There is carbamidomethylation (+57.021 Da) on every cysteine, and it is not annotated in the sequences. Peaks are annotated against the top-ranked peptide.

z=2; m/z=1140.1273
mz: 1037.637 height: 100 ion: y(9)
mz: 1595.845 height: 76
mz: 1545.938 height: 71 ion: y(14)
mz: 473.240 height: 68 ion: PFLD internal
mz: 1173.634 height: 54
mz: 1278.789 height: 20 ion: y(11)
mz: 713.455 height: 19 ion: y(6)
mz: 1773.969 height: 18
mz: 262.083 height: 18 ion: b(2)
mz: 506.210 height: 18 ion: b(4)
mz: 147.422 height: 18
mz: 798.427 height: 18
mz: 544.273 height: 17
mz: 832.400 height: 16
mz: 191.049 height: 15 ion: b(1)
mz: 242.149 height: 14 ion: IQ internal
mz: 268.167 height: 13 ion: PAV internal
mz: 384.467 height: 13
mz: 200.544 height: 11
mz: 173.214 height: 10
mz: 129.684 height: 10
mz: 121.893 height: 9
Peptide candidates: {"[+43.0058]-M[+15.9949]APFLDPAVIQPQVKPVLEK": "possible"}

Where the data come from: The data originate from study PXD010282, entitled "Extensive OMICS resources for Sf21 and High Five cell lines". Species in the dataset: Spodoptera frugiperda and Trichoplusia ni. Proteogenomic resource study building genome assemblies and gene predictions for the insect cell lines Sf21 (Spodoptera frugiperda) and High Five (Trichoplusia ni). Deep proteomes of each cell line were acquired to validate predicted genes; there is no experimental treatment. Protein digestion was performed with trypsin. Charge deconvolution was applied to those fragments whose charge was readable.